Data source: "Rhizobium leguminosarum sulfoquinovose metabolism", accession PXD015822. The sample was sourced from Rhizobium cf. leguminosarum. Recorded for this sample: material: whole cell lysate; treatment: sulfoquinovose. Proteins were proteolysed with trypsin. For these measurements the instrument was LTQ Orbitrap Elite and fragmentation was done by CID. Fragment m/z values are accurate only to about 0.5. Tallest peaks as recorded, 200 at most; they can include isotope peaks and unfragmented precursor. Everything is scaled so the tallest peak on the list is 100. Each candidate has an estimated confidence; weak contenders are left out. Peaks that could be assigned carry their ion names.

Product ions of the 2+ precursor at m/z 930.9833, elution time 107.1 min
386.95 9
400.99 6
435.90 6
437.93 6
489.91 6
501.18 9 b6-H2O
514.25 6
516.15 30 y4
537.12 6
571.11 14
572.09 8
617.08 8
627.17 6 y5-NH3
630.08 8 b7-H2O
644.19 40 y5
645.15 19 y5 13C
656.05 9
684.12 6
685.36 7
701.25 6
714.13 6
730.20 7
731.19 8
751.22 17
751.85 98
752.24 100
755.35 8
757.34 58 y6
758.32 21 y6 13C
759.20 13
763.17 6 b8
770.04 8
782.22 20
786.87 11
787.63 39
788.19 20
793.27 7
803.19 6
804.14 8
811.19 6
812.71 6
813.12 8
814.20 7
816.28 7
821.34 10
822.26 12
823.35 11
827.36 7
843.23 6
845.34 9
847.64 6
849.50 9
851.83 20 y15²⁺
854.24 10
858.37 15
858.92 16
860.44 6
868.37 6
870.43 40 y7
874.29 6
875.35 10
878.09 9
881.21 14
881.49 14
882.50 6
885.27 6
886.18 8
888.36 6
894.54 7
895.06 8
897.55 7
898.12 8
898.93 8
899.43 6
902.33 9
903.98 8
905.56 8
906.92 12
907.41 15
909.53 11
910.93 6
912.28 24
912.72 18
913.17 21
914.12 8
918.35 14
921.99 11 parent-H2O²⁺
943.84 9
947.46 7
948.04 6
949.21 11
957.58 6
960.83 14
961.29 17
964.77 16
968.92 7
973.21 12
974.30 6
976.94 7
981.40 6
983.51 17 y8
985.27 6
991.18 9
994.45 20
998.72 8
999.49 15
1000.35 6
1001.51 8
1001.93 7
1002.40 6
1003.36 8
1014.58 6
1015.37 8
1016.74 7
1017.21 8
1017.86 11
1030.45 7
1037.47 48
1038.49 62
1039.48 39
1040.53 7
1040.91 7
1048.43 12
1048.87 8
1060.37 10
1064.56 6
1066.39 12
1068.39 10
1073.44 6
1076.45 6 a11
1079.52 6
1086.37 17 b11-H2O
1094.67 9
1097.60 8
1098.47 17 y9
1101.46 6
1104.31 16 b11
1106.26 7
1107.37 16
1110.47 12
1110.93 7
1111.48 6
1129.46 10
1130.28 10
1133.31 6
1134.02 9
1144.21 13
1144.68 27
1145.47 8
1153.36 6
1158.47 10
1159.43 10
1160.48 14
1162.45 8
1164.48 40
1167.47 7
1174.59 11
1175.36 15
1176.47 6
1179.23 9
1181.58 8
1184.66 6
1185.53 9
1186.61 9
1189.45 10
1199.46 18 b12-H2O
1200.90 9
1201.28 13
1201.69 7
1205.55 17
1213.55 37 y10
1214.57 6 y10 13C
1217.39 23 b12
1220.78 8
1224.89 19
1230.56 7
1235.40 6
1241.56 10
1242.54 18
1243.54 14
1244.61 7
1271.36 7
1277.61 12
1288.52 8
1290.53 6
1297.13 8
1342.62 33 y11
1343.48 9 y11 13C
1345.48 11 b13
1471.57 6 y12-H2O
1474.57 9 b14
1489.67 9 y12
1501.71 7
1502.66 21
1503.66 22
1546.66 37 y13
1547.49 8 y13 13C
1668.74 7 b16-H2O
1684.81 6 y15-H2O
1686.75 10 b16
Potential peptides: {"ASGVGFEDDLLLQEVLR": "99%"}
Formula: C82H133N21O28
Calculated mass: 1859.9629 Da
Error: -5.8 ppm
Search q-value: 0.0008
Neutral mass: 1859.952 Da